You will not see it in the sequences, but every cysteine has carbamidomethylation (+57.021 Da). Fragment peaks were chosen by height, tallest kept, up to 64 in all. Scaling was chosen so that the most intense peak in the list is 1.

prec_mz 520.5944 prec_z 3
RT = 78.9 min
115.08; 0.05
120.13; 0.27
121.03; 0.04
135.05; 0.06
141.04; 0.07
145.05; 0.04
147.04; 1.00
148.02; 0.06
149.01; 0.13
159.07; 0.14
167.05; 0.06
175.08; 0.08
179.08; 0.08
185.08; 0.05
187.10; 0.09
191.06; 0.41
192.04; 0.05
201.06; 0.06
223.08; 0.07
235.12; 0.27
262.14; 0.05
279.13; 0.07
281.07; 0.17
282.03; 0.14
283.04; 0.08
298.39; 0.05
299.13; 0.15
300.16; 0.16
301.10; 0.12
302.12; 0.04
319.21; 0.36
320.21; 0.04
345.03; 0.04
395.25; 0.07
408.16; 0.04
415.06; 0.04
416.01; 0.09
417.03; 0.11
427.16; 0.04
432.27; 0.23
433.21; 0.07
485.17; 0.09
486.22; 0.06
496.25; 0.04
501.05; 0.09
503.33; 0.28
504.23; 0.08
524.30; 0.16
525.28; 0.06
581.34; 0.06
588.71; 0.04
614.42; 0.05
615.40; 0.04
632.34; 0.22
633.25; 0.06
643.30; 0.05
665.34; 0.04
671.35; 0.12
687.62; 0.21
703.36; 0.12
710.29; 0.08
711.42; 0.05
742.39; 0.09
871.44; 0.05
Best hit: ADPPSIEFAEALGSR
Confidence: very strong, 99%
Chemical formula: C68H106N18O24
Calculated mass: 1558.7627 Da
Precursor error: -0.9 ppm
Intensity explained: 39%
Cleavages seen: 11 of 14
Precursor neutral mass: 1558.761 Da
Order not shown by the fragments: A1-D2, S5-I6
Ions assigned:
115.08; 0.05 "?"
120.13; 0.27 "F immonium"
121.03; 0.04 "?"
135.05; 0.06 "?"
141.04; 0.07 "?"
145.05; 0.04 "?"
147.04; 1.00 "?"
148.02; 0.06 "?"
149.01; 0.13 "?"
159.07; 0.14 "a2"
167.05; 0.06 "?"
175.08; 0.08 "y1"
179.08; 0.08 "?"
185.08; 0.05 "?"
187.10; 0.09 "b2"
191.06; 0.41 "b4²⁺"
192.04; 0.05 "?"
201.06; 0.06 "?"
223.08; 0.07 "?"
235.12; 0.27 "?"
262.14; 0.05 "y2"
279.13; 0.07 "?"
281.07; 0.17 "?"
282.03; 0.14 "?"
283.04; 0.08 "?"
298.39; 0.05 "?"
299.13; 0.15 "?"
300.16; 0.16 "?"
301.10; 0.12 "?"
302.12; 0.04 "?"
319.21; 0.36 "y3"
320.21; 0.04 "?"
345.03; 0.04 "?"
395.25; 0.07 "?"
408.16; 0.04 "?"
415.06; 0.04 "?"
416.01; 0.09 "?"
417.03; 0.11 "?"
427.16; 0.04 "?"
432.27; 0.23 "y4"
433.21; 0.07 "y4 13C"
485.17; 0.09 "?"
486.22; 0.06 "?"
496.25; 0.04 "?"
501.05; 0.09 "?"
503.33; 0.28 "y5"
504.23; 0.08 "y5 13C"
524.30; 0.16 "?"
525.28; 0.06 "?"
581.34; 0.06 "b6"
588.71; 0.04 "?"
614.42; 0.05 "y6-H2O"
615.40; 0.04 "?"
632.34; 0.22 "y6"
633.25; 0.06 "y6 13C"
643.30; 0.05 "?"
665.34; 0.04 "?"
671.35; 0.12 "?"
687.62; 0.21 "y13²⁺"
703.36; 0.12 "y7"
710.29; 0.08 "b7"
711.42; 0.05 "?"
742.39; 0.09 "?"
871.44; 0.05 "?"

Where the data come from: Species listed for the study: Rhizobium sp. Leaf68 and Sphingomonas sp. Leaf257. Digestion enzyme: trypsin. Fragmentation was carried out by HCD, with Orbitrap Fusion as the instrument. The fragment scans are low resolution (about ±0.5 m/z).